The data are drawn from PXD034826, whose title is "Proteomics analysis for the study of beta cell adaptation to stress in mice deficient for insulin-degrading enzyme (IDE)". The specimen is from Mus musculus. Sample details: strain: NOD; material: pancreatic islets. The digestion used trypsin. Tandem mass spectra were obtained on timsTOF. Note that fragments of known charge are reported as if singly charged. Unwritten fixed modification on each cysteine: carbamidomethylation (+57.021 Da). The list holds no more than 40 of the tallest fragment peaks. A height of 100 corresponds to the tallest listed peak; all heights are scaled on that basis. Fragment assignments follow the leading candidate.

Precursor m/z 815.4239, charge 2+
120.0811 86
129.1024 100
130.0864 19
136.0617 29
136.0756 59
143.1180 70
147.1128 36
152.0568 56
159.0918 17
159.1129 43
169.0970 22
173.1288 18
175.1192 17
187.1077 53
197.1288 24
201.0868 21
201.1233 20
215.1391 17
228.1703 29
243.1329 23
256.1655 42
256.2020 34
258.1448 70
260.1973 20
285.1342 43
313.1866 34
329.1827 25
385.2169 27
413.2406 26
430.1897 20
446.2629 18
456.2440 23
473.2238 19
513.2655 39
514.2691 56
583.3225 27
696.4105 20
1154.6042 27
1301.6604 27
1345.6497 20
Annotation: y1 (147.1128); y2 (260.1973); y4 (446.2629); y5 (583.3225); y6 (696.4105); y10 (1154.6042); y11 (1301.6604); b2 (187.1077); b3 (258.1448); b4 (329.1827); y1-18 (129.1024); y1-17 (130.0864); b2-18 (169.0970); a2 (159.1129); F immonium (120.0811)
Possible sequences:
1. SVAAFCQAVLHGEIK, probability 99%
Theoretical neutral mass: 1628.8345 Da; Precursor mass error: -0.7 ppm; Matched intensity: 43%; Bonds covered: 9 of 14; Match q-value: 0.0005; Protein: Protein disulfide-isomerase A2 (Pdia2, D3Z6P0); Residues: 362-376; Organism: Mus musculus; Precursor neutral mass: 1628.833 Da; Order not fixed by the main ion series: S1-V2, C6-V9, G12-E13